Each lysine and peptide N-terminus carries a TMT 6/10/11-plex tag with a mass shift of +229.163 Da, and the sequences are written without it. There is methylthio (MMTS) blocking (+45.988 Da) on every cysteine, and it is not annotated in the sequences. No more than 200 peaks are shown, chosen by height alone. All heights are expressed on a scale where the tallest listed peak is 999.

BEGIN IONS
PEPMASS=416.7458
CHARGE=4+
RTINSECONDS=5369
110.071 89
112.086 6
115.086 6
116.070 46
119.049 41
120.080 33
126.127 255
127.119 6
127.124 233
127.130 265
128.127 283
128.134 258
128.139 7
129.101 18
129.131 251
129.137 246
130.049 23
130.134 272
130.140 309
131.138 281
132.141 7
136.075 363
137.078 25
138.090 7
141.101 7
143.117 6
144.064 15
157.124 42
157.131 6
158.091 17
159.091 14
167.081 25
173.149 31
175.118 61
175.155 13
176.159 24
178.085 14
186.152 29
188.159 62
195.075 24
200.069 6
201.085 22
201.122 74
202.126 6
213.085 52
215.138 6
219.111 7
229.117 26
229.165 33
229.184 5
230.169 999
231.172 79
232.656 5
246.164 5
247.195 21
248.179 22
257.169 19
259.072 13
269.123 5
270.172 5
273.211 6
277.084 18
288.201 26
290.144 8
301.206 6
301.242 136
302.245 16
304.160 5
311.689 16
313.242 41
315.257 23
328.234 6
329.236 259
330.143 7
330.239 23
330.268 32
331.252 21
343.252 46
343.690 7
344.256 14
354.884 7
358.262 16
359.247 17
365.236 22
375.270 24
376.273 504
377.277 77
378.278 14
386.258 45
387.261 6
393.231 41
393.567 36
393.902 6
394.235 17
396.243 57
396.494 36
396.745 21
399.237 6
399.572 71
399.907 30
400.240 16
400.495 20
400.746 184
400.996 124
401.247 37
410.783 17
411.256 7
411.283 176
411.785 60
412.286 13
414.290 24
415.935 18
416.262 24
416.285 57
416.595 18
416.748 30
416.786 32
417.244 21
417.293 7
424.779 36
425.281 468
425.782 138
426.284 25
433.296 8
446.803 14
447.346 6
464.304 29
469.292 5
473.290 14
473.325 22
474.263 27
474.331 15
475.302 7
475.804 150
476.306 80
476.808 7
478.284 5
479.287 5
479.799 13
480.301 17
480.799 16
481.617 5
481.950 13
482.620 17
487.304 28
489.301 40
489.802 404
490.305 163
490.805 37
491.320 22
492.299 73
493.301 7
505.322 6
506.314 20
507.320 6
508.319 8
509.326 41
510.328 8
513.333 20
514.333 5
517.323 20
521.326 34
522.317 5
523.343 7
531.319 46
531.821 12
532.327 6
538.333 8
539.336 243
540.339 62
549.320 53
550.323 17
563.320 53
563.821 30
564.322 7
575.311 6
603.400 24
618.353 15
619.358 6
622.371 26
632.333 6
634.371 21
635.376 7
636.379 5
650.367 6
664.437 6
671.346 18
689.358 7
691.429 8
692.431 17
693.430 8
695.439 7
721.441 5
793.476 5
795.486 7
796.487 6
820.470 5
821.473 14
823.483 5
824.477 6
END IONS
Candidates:
1. VYKEM[Oxidation]YK | 0.99
PTMs: oxidation on M5
Calculated monoisotopic mass: 1662.9624 Da
Precursor error: -5.0 ppm
Bonds covered: 6 of 6
Measured neutral mass: 1662.954 Da
Explained peaks:
mz,ion
126.127,tag reporter
127.119,tag reporter
127.124,tag reporter
127.130,tag reporter
128.127,tag reporter
128.134,tag reporter
128.139,tag reporter
129.131,tag reporter
129.137,tag reporter
130.134,tag reporter
130.140,tag reporter
131.138,tag reporter
132.141,tag reporter isotope
136.075,imm Y
137.078,imm Y isotope
230.169,intact tag
231.172,intact tag isotope
259.072,int EM[Oxidation]-H2O
270.172,y2++
277.084,int EM[Oxidation]
301.242,a1
302.245,a1 isotope
311.689,y3-CH4SO++
329.236,b1
330.239,b1 isotope
343.690,y3++
358.262,y1-H2O
359.247,y1-NH3
376.273,y1
377.277,y1 isotope
378.278,y1 2nd isotope
400.746,p-CH4SO++++
400.996,p-CH4SO++++ isotope
401.247,p-CH4SO++++ 2nd isotope
416.748,p++++
425.281,b3++
425.782,b3++ isotope
426.284,b3++ 2nd isotope
464.304,a2
469.292,int KE-H2O
487.304,int KE
489.802,b4++
490.305,b4++ isotope
490.805,b4++ 2nd isotope
492.299,b2
493.301,b2 isotope
521.326,y2-H2O
539.336,y2
540.339,y2 isotope
563.320,b5++
563.821,b5++ isotope
564.322,b5++ 2nd isotope
622.371,y3-CH4SO
650.367,int YKE

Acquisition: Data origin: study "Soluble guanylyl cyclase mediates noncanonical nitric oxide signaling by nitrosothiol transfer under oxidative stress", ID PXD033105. The study's record names Mus musculus and Rattus norvegicus. Cleavage enzyme: trypsin. The mass spectrometer used for acquisition was Q Exactive HF.